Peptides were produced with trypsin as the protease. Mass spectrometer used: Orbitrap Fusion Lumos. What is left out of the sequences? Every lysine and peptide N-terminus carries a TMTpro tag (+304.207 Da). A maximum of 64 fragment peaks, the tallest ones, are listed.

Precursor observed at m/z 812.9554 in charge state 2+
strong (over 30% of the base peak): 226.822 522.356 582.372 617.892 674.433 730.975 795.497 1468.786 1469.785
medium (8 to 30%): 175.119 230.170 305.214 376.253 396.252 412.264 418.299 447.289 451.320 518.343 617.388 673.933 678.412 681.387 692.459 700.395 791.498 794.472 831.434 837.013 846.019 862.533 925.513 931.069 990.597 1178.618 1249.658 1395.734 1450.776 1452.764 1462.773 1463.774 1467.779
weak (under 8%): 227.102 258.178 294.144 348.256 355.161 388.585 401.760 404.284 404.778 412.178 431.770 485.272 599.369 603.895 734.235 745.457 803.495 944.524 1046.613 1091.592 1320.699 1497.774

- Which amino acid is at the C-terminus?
  R (arginine).

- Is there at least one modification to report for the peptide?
  The answer is no.

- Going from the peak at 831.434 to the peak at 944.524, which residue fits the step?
  Measured gap 113.090 versus residue mass 113.084: a match to leucine or isoleucine (L/I).

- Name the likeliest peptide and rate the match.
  {"AASFIMPSIIDR": "99%"}

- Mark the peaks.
  925.51 → b_6+
681.39 → b_4+
175.12 → y_1+
376.25 → b_1+
794.47 → b_5+
1249.66 → y_11+
700.40 → y_6+
305.21 → tag ion
447.29 → b_2+
831.43 → y_7+
1178.62 → y_10+
1450.78 → b_11+
348.26 → a_1+
944.52 → y_8+
1091.59 → y_9+